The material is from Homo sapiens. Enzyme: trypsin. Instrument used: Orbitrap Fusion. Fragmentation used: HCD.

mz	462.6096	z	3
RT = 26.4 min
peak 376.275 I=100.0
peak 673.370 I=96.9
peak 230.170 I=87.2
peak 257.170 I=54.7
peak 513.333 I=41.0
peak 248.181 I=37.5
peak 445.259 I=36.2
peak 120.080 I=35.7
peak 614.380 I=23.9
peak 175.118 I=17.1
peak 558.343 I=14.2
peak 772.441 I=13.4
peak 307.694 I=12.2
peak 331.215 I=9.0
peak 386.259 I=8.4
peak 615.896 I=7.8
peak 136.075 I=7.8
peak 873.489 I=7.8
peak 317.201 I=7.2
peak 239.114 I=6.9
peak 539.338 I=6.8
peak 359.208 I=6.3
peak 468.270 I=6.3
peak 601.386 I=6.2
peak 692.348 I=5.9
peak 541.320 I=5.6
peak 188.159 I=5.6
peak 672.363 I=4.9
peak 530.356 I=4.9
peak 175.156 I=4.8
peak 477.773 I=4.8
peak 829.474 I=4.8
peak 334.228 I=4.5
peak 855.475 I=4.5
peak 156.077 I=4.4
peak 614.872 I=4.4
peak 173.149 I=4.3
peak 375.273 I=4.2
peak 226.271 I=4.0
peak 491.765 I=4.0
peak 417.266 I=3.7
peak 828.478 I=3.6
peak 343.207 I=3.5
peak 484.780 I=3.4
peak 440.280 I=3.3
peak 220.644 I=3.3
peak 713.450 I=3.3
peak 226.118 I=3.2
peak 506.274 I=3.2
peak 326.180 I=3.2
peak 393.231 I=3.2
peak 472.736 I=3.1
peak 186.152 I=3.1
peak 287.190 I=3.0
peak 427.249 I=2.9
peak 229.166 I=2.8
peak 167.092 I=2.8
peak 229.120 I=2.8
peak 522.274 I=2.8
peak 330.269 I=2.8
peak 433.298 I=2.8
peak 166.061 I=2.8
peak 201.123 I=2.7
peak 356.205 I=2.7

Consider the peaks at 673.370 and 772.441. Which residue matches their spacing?
Between the peaks lies a gap of 99.071, matching valine (V), for which the residue mass is 99.068.

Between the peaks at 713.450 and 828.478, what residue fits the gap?
The spacing of 115.028 matches aspartate (D), whose residue mass is 115.027.

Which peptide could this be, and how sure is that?
[+229.1629]-SQLDVTHK[+229.1629] 99%

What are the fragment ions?
201.123 internal VT
229.120 internal LD
230.170 cleaved tag
239.114 internal TH
257.170 y2 2+
307.694 y3 2+
317.201 b1
376.275 y1
417.266 a2
427.249 b2-H2O
445.259 b2
513.333 y2
541.320 b3-NH3
558.343 b3
614.380 y3
673.370 b4
713.450 y4
772.441 b5
828.478 y5
855.475 b6-H2O
873.489 b6

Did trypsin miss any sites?
No, none.